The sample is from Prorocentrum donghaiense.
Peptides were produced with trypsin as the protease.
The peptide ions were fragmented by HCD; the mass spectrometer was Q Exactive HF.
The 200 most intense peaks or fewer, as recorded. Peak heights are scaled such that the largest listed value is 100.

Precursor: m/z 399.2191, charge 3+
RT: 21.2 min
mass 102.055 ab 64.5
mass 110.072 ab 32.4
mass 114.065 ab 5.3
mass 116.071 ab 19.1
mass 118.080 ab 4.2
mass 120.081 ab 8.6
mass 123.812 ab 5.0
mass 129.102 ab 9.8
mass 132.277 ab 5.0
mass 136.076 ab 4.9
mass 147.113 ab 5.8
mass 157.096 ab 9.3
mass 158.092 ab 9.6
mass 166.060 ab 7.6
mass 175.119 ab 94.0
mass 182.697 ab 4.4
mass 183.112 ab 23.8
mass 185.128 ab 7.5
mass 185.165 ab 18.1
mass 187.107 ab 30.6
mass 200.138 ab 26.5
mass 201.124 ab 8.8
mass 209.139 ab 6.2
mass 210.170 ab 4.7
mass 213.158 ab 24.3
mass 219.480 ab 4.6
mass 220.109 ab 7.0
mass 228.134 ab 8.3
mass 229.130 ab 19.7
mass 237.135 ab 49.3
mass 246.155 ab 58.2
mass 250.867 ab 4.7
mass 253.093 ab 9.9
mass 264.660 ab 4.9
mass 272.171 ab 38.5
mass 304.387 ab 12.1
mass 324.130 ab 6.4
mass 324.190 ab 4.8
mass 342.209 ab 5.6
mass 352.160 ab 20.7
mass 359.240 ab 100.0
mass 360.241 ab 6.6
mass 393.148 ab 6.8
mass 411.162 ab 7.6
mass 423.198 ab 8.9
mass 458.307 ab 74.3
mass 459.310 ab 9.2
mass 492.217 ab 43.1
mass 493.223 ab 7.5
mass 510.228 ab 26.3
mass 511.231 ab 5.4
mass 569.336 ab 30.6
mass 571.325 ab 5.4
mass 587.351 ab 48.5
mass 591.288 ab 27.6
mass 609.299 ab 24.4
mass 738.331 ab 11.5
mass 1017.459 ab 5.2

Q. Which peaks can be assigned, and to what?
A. 175.119: y1, 246.155: y2, 359.240: y3, 458.307: y4, 587.351: y5, 237.135: b2, 352.160: b3, 423.198: b4, 510.228: b5, 609.299: b6, 738.331: b7, 158.092: y1-NH3, 229.130: y2-NH3, 342.209: y3-NH3, 569.336: y5-H2O, 492.217: b5-H2O, 591.288: b6-H2O, 209.139: a2, 185.128: LA internal, 185.165: VL-CO internal, 187.107: SV internal, 213.158: VL internal, 253.093: HD internal, 324.130: HDA internal, 411.162: HDAS internal, 102.055: imm E, 110.072: imm H, 360.241: y3 isotope, 459.310: y4 isotope, 493.223: b5-H2O isotope, 511.231: b5 isotope

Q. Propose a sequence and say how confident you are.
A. {"VHDASVEVLAR": "confident, 99%"}

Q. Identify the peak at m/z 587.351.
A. m/z 587.351 is identified as y5, representing the last 5 residues (EVLAR), charge 1+.